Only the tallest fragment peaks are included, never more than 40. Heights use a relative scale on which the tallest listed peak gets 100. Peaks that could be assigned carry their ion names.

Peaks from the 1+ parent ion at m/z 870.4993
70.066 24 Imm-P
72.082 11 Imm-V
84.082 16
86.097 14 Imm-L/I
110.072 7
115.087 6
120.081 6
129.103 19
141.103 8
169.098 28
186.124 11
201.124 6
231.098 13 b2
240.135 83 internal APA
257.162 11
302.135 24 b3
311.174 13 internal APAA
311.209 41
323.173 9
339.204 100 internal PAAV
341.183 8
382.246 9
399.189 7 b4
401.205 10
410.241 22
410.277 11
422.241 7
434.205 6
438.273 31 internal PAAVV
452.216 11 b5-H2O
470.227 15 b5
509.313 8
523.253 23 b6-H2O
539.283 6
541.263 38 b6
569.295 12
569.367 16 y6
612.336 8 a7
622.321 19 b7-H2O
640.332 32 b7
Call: TEAPAAVVI
Match confidence: 99%
Mods: none
Explained intensity: 64%
Bond coverage: 6 of 8
Source protein: rRNA methyltransferase 3, mitochondrial (MRM3, Q9HC36)
Protein positions: 347-355
Neutral mass: 869.492 Da

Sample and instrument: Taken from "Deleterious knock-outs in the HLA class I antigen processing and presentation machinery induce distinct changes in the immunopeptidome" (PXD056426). The sample was prepared from Homo sapiens. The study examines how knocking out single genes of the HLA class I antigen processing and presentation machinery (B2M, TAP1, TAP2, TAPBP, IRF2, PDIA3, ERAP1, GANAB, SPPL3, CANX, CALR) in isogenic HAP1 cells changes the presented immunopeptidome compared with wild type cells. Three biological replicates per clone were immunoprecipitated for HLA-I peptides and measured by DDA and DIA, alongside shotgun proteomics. Conditions of this sample: strain: HAP1; material: cultured cells; extract: HLA class I immunopeptides (W6/32 immunoprecipitation). The peptides under study were measured in the absence of a protease digestion step. Fragment spectra were generated by HCD and measured on Q Exactive HF.